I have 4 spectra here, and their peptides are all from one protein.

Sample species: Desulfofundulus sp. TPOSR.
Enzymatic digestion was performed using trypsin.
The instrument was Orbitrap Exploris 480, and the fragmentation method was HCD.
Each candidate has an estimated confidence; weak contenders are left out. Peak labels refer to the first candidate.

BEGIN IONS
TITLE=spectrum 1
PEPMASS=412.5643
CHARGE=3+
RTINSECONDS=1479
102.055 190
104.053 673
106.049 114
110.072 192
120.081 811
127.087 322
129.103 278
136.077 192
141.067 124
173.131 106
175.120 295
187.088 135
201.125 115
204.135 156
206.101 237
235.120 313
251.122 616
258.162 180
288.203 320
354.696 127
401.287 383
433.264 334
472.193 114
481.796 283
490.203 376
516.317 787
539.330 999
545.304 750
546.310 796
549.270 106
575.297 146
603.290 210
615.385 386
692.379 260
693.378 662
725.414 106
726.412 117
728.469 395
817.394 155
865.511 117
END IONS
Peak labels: 516.317 -> y4, 545.304 -> y10-NH3++, 728.469 -> y6, 615.385 -> y5, 401.287 -> y3, 490.203 -> b5-H2O, 433.264 -> y7++, 288.203 -> y2, 175.120 -> y1, 481.796 -> y8++, 603.290 -> b6-H2O, 110.072 -> H immonium, 102.055 -> a1, 817.394 -> b8-H2O
Proposed sequence: EGSPHIVDLIR
Match confidence: near certain, 99%

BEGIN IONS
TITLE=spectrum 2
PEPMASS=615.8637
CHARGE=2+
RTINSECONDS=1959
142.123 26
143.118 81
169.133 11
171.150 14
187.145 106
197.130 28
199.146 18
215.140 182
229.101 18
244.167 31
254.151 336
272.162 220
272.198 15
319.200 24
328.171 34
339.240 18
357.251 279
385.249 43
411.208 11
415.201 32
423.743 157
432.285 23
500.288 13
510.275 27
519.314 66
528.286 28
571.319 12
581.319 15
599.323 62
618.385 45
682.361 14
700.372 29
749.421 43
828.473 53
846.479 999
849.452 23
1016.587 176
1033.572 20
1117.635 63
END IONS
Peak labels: 846.479 -> y8, 254.151 -> b3-H2O, 357.251 -> a4, 272.162 -> b3, 215.140 -> b2, 1016.587 -> y10, 423.743 -> y8++, 187.145 -> a2, 519.314 -> y5, 1117.635 -> y11, 599.323 -> internal-PMVSLA, 828.473 -> y8-H2O, 618.385 -> y6, 385.249 -> b4, 749.421 -> y7, 328.171 -> internal-PMV, 415.201 -> internal-PMVS, 244.167 -> a3, 197.130 -> b2-H2O, 528.286 -> internal-PMVSL, 319.200 -> y3, 432.285 -> y4, 229.101 -> internal-PM, 500.288 -> y10-NH3++
Proposed sequence: ITGIPMVSLATK
Match confidence: near certain, 99%

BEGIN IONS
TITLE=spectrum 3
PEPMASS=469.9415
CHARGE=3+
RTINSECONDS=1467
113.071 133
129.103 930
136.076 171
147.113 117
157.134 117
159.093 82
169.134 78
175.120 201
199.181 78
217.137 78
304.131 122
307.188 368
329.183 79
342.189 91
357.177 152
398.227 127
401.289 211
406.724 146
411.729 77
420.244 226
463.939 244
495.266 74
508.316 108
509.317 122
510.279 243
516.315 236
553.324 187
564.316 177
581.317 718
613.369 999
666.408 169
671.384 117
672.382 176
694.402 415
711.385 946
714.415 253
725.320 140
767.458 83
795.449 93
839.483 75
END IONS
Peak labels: 613.369 -> y5, 581.317 -> b6, 694.402 -> b7, 307.188 -> y5++, 714.415 -> y6, 463.939 -> p-H2O+++, 510.279 -> b5, 516.315 -> y4, 401.289 -> y3, 175.120 -> y1, 553.324 -> y11-H2O++, 666.408 -> a7, 398.227 -> b8++, 795.449 -> b8, 342.189 -> b3, 767.458 -> a8, 495.266 -> b10-H2O++
Proposed sequence: RQGPAALTPDLLR
Match confidence: near certain, 99%

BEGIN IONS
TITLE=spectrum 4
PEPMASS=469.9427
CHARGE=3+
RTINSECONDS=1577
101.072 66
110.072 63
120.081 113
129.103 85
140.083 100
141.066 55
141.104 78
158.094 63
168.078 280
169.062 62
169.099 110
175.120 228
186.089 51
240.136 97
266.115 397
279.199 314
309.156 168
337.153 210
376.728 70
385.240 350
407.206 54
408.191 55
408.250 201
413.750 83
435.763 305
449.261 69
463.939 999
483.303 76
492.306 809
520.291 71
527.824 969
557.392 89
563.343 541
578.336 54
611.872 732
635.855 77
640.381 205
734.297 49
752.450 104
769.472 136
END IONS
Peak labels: 463.939 -> p-H2O+++, 527.824 -> y9++, 492.306 -> y8++, 611.872 -> y11++, 563.343 -> y10++, 266.115 -> b3-NH3, 385.240 -> y6++, 279.199 -> y4++, 435.763 -> y7++, 168.078 -> b2-H2O, 175.120 -> y1, 337.153 -> b4-NH3, 640.381 -> y12++, 408.250 -> y11+++, 769.472 -> y6, 169.099 -> internal-PA, 752.450 -> y6-NH3, 240.136 -> internal-PAA, 557.392 -> y4, 141.104 -> internal-PA-CO, 483.303 -> y8-H2O++, 520.291 -> b6-H2O, 376.728 -> y6-NH3++, 101.072 -> a1, 158.094 -> a2, 169.062 -> b2-NH3, 408.191 -> b5-NH3, 407.206 -> b5-H2O, 186.089 -> b2
Proposed sequence: QGPAALTPDLLRR
Match confidence: near certain, 99%

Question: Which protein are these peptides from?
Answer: Carbamoyl phosphate synthase large chain (carB, A0A1M6BTE4, Desulfofundulus thermosubterraneus).

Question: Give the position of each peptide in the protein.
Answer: RQGPAALTPDLLR (472-484), QGPAALTPDLLRR (473-485), ITGIPMVSLATK (848-859), EGSPHIVDLIR (990-1000).

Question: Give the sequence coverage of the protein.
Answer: 37 of 1071 residues (3%).